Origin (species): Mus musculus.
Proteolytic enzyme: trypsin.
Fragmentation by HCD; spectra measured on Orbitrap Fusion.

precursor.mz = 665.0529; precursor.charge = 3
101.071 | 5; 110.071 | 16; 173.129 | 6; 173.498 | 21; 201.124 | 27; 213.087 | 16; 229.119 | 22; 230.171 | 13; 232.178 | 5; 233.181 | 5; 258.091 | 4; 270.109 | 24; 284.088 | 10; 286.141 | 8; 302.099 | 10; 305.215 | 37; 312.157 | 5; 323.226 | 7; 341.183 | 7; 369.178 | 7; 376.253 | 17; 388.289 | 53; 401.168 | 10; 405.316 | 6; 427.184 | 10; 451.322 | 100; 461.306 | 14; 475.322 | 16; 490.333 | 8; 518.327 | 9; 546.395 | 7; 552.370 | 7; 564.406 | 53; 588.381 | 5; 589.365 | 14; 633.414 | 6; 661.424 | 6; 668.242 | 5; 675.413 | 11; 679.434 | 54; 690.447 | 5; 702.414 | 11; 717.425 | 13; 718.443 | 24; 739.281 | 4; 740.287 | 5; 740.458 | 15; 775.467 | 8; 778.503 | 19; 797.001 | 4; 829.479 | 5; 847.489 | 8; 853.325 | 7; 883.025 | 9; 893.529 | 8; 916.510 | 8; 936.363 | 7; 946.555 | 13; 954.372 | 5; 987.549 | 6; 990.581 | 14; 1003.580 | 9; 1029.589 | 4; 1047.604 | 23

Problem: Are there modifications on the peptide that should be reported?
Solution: Yes, a TMTpro tag on K6 and a TMTpro tag on K13.

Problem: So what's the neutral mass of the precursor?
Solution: Neutral mass = 3 × (m/z − 1.00728) = 1992.137 Da.

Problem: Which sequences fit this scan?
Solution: VEGDLK(tmtpro)GPDVDIK(tmtpro), very high

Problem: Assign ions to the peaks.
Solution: 201.124 a2; 213.087 internal PD; 229.119 b2; 270.109 internal GPD; 284.088 internal EGD-H2O; 286.141 b3; 302.099 internal EGD; 305.215 intact tag; 312.157 internal PDV; 369.178 internal GPDV; 401.168 b4; 427.184 internal PDVD; 451.322 y1; 490.333 internal K(tmtpro)G; 546.395 y2-H2O; 564.406 y2; 661.424 y3-H2O; 679.434 y3; 702.414 internal K(tmtpro)GPD; 718.443 internal GDLK(tmtpro); 740.458 y8^2; 778.503 y4; 797.001 y9^2; 883.025 y11^2; 893.529 y5; 946.555 b6; 990.581 y6; 1003.580 b7; 1029.589 y7-H2O; 1047.604 y7

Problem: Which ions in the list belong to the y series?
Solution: y1, y2, y3, y4, y5, y6, y7, y8, y9 and y11.

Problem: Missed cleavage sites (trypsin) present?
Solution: Total missed: 1 (after K6).

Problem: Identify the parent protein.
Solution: AHNAK nucleoprotein (Ahnak, E9Q616), residues 2716 to 2728.

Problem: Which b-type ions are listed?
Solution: b2, b3, b4, b6 and b7.